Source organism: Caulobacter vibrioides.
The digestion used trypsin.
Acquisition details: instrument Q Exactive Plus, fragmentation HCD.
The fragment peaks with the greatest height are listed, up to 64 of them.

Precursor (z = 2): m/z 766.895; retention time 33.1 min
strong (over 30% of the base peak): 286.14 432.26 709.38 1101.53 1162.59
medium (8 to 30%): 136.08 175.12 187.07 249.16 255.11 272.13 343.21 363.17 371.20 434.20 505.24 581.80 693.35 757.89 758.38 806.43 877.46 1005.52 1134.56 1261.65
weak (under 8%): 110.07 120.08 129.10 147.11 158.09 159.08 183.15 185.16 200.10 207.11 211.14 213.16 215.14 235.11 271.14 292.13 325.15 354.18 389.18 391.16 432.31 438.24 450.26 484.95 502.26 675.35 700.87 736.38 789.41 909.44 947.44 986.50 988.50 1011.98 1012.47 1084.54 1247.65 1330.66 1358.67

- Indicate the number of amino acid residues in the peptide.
  15 residues.

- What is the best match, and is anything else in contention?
  DRVPGVSFAGDGSLR 0.99

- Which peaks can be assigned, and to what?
  709.38 (y14++), 432.26 (y4), 1101.53 (b11), 1162.59 (y12), 272.13 (b2), 255.11 (b2-NH3), 758.38 (parent-NH3++), 175.12 (y1), 581.80 (y12++), 757.89 (parent-H2O++), 371.20 (b3), 363.17 (SFAG internal), 1261.65 (y13), 343.21 (a3), 909.44 (y9), 235.11 (SF internal), 1358.67 (b14), 120.08 (imm F), 986.50 (b10), 675.35 (y7), 207.11 (SF-CO internal), 158.09 (y1-NH3), 391.16 (FAGD internal), 700.87 (y14-NH3++), 354.18 (b3-NH3)

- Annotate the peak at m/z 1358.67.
  m/z 1358.67 corresponds to b14, i.e. the first 14 residues (DRVPGVSFAGDGSL), charge 1+.

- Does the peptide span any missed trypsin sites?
  No cut occurred after R2, so the count is 1.

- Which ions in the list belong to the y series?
  y1, y4, y7, y9, y12, y13 and y14.